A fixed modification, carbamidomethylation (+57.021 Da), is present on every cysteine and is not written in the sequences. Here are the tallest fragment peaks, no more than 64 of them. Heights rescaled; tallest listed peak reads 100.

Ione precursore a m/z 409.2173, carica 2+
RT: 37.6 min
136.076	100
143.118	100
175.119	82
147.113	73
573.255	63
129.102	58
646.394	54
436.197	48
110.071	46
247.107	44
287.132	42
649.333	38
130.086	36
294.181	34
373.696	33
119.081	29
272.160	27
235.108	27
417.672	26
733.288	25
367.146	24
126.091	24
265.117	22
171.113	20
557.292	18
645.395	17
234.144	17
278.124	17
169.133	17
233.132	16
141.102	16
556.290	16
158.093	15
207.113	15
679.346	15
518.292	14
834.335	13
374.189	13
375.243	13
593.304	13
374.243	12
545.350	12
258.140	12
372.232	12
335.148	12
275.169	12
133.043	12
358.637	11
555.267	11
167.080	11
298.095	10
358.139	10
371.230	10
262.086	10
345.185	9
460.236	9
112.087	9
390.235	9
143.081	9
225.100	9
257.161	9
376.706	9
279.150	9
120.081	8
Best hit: APMQGVSK
Confidence: 99%
Alternatives: none
Modifications: none
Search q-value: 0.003
From protein: Cilia- and flagella-associated protein 418 (Cfap418, Q3UJP5)
Position in protein: 97-104
Taxon: Mus musculus
Precursor neutral mass: 816.420 Da
Peak assignments:
* 147.113 = y1+
* 129.102 = y1-H2O+
* 649.333 = y6+
* 130.086 = y1-NH3+
* 373.696 = y7++
* 234.144 = y2+
* 141.102 = a2+
* 518.292 = y5+
* 390.235 = y4+
Likely also present: EYVTCHTCR (3+, m/z 409.17): y1+ 175.119, y2+ 335.148, y3+ 436.197, y4+ 573.255, y5+ 733.288, y6+ 834.335

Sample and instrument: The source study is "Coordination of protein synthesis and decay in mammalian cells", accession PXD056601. Sample species: Mus musculus. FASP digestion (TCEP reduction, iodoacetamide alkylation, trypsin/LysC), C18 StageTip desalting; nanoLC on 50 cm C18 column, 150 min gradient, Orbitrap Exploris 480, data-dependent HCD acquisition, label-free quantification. The proteins underwent trypsin digestion. Recorded with HCD fragmentation (instrument: Orbitrap Exploris 480).